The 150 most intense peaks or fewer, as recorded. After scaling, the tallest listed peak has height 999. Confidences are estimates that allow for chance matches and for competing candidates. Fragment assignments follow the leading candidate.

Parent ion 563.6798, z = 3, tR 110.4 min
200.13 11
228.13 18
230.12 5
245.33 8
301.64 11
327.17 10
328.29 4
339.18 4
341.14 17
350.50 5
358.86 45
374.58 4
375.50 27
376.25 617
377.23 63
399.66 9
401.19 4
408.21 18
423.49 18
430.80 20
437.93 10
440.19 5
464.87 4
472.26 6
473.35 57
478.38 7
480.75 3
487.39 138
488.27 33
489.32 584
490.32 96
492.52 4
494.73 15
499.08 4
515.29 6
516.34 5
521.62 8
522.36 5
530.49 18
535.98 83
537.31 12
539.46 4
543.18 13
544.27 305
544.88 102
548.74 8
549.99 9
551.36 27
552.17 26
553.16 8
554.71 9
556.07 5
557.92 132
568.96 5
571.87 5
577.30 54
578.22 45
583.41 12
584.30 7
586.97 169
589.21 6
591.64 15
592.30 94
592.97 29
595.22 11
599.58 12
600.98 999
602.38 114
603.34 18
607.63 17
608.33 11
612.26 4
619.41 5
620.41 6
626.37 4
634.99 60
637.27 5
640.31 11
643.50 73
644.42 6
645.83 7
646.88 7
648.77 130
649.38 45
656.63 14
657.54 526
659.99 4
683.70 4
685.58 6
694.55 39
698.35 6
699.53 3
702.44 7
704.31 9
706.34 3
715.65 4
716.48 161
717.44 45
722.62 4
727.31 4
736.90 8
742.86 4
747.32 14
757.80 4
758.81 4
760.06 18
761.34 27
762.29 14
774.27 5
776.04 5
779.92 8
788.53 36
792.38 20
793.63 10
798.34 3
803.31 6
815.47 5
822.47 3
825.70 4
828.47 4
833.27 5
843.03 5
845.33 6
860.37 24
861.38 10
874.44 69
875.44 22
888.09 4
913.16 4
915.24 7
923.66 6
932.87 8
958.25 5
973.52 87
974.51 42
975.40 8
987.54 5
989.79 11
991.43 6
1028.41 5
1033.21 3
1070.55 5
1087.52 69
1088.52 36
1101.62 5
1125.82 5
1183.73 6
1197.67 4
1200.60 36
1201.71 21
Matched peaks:
358.86 y4^2+
376.25 y1
377.23 y1 M+1
487.39 b9^2+
489.32 y2
490.32 y2 M+1
535.98 b10-NH3^2+
544.27 b10^2+
557.92 prec-H2O^3+
577.30 y8^2+
592.30 b11-NH3^2+ or b11-H2O^2+
600.98 b11^2+
602.38 y3
603.34 y3 M+1
648.77 b12-H2O^2+ or b12-NH3^2+
657.54 b12^2+
716.48 y4
717.44 y4 M+1
761.34 b7
762.29 b7 M+1
788.53 y12^2+
874.44 b8
875.44 b8 M+1
973.52 b9
974.51 b9 M+1
1087.52 b10
1088.52 b10 M+1
1200.60 b11
1201.71 b11 M+1
Sequence: IGDLHPQIVNLLK[TMT6plex]
Confidence: 99%
Calculated mass: 1688.0188 Da | Precursor mass error: -0.7 ppm | Explained intensity: 75% | Backbone bonds with an ion: 8 of 12 | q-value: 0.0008 | Source protein: Collagen alpha-3(VI) chain (COL6A3, P12111) | Organism: Homo sapiens | Neutral mass: 1688.018 Da | Order not fixed by the main ion series: G2-H5, P6-Q7

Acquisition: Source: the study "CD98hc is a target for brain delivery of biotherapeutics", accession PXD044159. The analysed material came from Homo sapiens. The sample was digested using trypsin. Data were collected with CID fragmentation on Orbitrap Fusion. MS2 resolution: low (0.5 m/z tolerance).